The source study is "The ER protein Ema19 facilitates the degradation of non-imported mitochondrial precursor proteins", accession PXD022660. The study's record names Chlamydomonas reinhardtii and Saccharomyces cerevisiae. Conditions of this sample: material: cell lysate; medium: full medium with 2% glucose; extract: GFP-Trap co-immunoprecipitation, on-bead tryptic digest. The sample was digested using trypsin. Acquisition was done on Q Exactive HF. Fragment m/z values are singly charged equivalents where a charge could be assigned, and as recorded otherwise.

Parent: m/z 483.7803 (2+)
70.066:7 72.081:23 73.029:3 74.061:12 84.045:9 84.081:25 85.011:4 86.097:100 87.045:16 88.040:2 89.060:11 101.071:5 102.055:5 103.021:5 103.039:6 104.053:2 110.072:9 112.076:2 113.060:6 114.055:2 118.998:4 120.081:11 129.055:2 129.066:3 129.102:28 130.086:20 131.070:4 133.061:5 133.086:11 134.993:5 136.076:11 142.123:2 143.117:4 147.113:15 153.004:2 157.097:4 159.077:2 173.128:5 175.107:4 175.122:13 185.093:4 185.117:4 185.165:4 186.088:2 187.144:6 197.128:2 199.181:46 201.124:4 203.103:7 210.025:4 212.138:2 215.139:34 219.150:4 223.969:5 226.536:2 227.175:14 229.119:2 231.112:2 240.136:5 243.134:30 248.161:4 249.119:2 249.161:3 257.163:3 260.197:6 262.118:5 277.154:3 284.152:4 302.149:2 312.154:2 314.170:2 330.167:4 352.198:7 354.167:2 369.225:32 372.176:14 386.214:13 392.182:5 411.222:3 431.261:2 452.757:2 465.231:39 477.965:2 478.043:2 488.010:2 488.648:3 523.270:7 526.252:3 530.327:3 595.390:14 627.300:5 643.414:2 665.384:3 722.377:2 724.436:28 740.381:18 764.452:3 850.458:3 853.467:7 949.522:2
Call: LILTDYTK, secure, 99%
PTMs: none
Chemical formula: C45H75N9O14
Theoretical neutral mass: 965.5433 Da
Matched intensity: 37%
Protein's organism: Saccharomyces cerevisiae
Measured neutral mass: 965.546 Da
Residues the ladder does not order: none
Matched peaks:
y1 +K: 147.113
y2 +T: 248.161
y3 +Y: 411.222
y4 +D: 526.252
y5 +T: 627.300
y6 +L: 740.381
y7 +I: 853.467
b2 +LI: 227.175
y1-H2O: 129.102
y1-NH3: 130.086
y6-H2O: 722.377
a2: 199.181
internal-LTD-H2O: 312.154
internal-LTD: 330.167
immonium T: 74.061
immonium K-NH3: 84.081
immonium L/I: 86.097
immonium D: 88.040
immonium Y: 136.076